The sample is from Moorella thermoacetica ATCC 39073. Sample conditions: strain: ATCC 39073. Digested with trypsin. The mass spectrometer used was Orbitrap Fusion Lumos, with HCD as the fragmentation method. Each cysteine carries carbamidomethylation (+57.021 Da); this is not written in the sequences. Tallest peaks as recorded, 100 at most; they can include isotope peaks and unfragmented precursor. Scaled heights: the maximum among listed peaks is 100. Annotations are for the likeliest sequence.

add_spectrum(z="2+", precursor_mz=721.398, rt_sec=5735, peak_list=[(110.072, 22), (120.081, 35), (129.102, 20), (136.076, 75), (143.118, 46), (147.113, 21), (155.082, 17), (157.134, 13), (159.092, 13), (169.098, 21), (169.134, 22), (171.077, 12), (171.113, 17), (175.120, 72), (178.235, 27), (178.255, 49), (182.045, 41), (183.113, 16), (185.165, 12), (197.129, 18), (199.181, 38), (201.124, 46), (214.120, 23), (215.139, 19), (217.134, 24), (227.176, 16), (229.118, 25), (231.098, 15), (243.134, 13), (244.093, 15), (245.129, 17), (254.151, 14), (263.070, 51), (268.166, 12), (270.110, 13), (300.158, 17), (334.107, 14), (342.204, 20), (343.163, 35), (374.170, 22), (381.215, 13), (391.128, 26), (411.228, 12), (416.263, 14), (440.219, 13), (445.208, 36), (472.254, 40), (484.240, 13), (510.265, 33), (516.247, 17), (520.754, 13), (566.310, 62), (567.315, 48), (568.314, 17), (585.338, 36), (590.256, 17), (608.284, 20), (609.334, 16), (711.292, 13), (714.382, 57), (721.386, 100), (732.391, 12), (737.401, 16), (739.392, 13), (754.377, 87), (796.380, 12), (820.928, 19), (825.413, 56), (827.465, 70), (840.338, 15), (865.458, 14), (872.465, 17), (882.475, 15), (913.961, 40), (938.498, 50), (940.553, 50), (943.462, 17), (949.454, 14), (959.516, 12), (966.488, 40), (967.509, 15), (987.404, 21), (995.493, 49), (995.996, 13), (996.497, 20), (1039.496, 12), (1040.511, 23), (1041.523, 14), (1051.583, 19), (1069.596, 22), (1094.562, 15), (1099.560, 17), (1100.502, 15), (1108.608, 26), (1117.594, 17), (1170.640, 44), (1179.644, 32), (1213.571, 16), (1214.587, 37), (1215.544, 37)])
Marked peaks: 175.120 (y1) | 472.254 (y4) | 585.338 (y5) | 714.382 (y6) | 827.465 (y7) | 940.553 (y8) | 1069.596 (y9) | 1170.640 (y10) | 1051.583 (y9-H2O) | 254.151 (b3-H2O) | 484.240 (b5-H2O)
Best candidate: TGITELLELPAER
ID confidence: 0.99
Mods: none
Elemental formula: C63H108N16O22
Explained intensity: 16%
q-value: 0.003